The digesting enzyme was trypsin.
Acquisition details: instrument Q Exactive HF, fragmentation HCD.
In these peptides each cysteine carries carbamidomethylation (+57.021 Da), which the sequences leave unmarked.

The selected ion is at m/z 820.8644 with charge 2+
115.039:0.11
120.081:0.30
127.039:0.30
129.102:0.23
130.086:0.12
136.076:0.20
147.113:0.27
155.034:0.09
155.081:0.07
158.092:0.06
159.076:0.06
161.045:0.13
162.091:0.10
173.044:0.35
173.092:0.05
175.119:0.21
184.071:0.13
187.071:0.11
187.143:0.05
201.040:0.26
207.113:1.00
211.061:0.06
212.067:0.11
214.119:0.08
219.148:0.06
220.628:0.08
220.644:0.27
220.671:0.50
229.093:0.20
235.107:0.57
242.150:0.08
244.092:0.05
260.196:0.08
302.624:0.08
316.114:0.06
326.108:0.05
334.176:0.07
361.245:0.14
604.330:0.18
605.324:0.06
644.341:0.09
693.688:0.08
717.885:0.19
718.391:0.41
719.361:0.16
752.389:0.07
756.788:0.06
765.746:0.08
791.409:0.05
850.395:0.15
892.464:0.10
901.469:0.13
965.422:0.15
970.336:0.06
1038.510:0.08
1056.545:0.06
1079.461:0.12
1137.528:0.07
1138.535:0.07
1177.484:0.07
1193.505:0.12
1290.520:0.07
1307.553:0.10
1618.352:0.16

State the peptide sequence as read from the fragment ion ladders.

From precursor m/z 820.8644 and charge 2+, the neutral mass comes to 1639.714 Da.

y fragments, read from the C-terminus, starting with one water and one proton (19.018):
y1 147.113: +128.095 = K
y2 260.196: +113.083 = L/I
y3 361.245: +101.049 = T
y5 604.330: +243.085 = perhaps D + Q, or E + N, or G + W (order unknown)
y6 719.361: +115.031 = D
y7 850.395: +131.034 = M
y8 965.422: +115.027 = D
y9 1079.461: +114.039 = N
y10 1193.505: +114.044 = N
y11 1307.553: +114.048 = N
Going from the last y ion to the whole peptide (MH+): 333.17 = an unassigned stretch

b ions in order from the N-terminus, measured from a proton (1.007):
b2 235.107: +234.100 = perhaps A + Y, or F + S, or H + P (order unknown)
b3 334.176: +99.069 = V

These steps get as far as {234.100}VNNNDMD{243.085}TLK, leaving the gaps open. Each L may be isoleucine.

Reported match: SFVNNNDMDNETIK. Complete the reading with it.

Gap 234.100 -> SF (234.100)
Gap 243.085 -> NE (243.086)
The whole peptide comes to 1639.715 Da, against 1639.714 measured.

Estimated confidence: 99%
Explained peaks: 147.113 y1, 260.196 y2, 361.245 y3, 604.330 y5, 719.361 y6, 850.395 y7, 965.422 y8, 1079.461 y9, 1193.505 y10, 1307.553 y11, 235.107 b2, 334.176 b3, 129.102 y1-H2O, 130.086 y1-NH3, 1290.520 y11-NH3, 207.113 a2, 120.081 immonium F